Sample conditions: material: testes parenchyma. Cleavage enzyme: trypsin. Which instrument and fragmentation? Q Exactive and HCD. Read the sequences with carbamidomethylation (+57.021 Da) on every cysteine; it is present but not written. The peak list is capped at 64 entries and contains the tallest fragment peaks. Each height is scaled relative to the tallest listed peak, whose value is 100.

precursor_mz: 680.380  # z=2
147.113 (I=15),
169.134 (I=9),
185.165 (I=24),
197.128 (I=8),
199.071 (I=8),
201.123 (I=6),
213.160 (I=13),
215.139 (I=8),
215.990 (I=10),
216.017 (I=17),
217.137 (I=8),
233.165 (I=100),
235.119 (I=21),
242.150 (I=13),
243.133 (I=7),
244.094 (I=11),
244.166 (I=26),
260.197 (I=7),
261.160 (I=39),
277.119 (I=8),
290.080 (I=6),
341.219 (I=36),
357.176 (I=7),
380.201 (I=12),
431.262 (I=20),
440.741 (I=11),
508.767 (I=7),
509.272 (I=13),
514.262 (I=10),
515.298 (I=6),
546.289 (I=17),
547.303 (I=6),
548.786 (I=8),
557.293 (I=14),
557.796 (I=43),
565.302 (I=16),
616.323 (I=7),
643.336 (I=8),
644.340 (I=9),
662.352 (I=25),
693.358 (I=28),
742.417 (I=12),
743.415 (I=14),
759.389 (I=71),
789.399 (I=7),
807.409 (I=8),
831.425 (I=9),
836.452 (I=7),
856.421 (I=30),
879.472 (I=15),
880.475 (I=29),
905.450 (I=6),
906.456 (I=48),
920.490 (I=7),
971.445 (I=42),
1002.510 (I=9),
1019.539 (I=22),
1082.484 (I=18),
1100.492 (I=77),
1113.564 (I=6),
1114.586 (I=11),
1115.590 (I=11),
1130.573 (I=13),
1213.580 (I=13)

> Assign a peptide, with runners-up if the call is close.
LVQLFPDDTALK (prob. 99%)

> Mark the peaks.
147.113 [y1], 185.165 [a2], 213.160 [b2], 260.197 [y2], 341.219 [b3], 380.201 [y7++], 565.302 [y10-H2O++], 759.389 [y7], 906.456 [y8], 1002.510 [y9-NH3], 1019.539 [y9], 1130.573 [y10-NH3]
Likely co-fragmented peptide: FLEDYFDGNLK [z=2] - 261.160 [b2], 431.262 [y4], 546.289 [y5], 693.358 [y6], 856.421 [y7], 971.445 [y8], 1100.492 [y9], 1213.580 [y10]